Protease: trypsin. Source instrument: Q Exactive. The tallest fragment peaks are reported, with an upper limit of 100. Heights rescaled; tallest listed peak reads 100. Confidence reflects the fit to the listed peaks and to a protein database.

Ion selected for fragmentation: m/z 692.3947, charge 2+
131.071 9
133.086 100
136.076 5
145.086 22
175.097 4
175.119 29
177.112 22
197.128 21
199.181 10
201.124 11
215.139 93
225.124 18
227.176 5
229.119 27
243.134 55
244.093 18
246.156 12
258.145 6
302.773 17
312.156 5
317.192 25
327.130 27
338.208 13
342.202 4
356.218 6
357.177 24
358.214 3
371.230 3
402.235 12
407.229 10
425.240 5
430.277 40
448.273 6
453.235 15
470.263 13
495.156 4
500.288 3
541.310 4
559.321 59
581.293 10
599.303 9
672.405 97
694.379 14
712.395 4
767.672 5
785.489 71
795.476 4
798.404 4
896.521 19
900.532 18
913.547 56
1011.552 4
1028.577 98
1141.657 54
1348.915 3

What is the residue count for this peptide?
12 residues in total.

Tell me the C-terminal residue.
It is arginine (R).

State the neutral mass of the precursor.
1382.775 Da, found by subtracting 1.00728 from the m/z and multiplying the difference by 2.

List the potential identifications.
1. ELLDQLLELAAR: 0.99

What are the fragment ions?
y9 = 1028.58; y6 = 672.41; a2 = 215.14; y7 = 785.49; y5 = 559.32; y8 = 913.55; b2 = 243.13; y10 = 1141.66; y4 = 430.28; y1 = 175.12; int(LD) = 229.12; y3 = 317.19; int(LDQ) = 357.18; y8-NH3 = 896.52; b2-H2O = 225.12; int(DQ) = 244.09; b4-H2O = 453.24; b6-H2O = 694.38; b3-H2O = 338.21; int(LLDQ) = 470.26; y2 = 246.16; int(LD-CO) = 201.12; int(LL-CO) = 199.18; b5-H2O = 581.29; b5 = 599.30; b3 = 356.22; y8-H2O++ = 448.27; int(LL) = 227.18; y9-NH3 = 1011.55; b6 = 712.40; int(LLD) = 342.20; y5-H2O = 541.31

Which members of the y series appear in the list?
y1, y2, y3, y4, y5, y6, y7, y8, y9 and y10.